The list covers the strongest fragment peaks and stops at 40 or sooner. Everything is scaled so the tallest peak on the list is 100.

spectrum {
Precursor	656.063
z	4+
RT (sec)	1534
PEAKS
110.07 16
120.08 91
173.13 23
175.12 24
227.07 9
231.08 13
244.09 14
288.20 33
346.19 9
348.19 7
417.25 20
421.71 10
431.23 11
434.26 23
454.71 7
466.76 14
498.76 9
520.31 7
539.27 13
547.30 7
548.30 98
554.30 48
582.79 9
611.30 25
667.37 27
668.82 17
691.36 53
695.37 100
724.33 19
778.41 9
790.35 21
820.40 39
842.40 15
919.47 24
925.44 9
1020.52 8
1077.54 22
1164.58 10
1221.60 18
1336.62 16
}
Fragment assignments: 110.07 = imm(H), 120.08 = imm(F), 175.12 = y1, 244.09 = int. DQ, 288.20 = y2, 346.19 = y5^2, 417.25 = y3, 434.26 = b1, 520.31 = a2, 539.27 = y9^2, 548.30 = b2, 554.30 = y4, 582.79 = y10^2, 611.30 = y11^2, 667.37 = a3, 668.82 = y12^2, 691.36 = y5, 695.37 = b3, 724.33 = y13-NH3^2, 778.41 = b4-CH4SO, 790.35 = y14^2, 820.40 = y6, 842.40 = b4, 919.47 = y7, 925.44 = b5-H2O, 1020.52 = y8, 1077.54 = y9, 1164.58 = y10, 1221.60 = y11, 1336.62 = y12
Suggested sequence: (+304.21)-ENFM(+15.99)TVDQDGSGTVEHHELR (prob. 0.99)
Intensity explained: 88%
Protein match: Grancalcin (GCA, P28676)
Measured neutral mass: 2620.223 Da
Residues whose order the peaks leave open: T5-V6, D7-Q8

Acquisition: The sample originates from Homo sapiens. Sample details: material: cells. The protease used was trypsin. Fragmentation method: HCD.